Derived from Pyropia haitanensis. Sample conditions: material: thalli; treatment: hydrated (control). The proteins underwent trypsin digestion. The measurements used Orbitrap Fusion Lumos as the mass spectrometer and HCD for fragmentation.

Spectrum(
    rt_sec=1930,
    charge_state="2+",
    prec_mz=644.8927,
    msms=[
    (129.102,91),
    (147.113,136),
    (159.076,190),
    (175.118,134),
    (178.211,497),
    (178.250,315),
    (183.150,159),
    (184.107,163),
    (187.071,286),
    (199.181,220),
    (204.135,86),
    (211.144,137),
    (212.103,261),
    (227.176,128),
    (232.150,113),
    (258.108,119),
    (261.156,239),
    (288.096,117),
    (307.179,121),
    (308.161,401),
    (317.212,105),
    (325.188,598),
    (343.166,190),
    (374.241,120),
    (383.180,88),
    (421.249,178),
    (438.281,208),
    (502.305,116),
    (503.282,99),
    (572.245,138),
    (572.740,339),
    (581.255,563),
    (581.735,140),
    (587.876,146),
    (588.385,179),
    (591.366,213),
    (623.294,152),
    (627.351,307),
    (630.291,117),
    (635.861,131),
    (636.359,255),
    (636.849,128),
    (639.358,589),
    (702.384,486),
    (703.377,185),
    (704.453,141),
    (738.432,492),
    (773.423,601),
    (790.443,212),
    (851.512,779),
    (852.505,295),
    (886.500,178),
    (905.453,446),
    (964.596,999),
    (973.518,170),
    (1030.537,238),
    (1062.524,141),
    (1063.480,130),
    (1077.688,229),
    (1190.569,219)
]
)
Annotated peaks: 147.113 y1; 204.135 y2; 261.156 y3; 374.241 y4; 502.305 y5; 639.358 y6; 738.432 y7; 851.512 y8; 964.596 y9; 1077.688 y10; 587.876 y11^2; 212.103 b2; 325.188 b3; 129.102 y1-H2O; 307.179 b3-H2O; 308.161 b3-NH3; 421.249 b4-NH3; 184.107 a2
Candidates, best first:
  NPILLVHQIGGK, high
Modifications: none
Error: +3.5 ppm
Matched intensity: 38%
Cleavages seen: 11 of 11
From protein: Uncharacterized protein (I4F81_007000, A0ACC3C289)
Observed mass: 1287.771 Da
Residues whose order the peaks leave open: none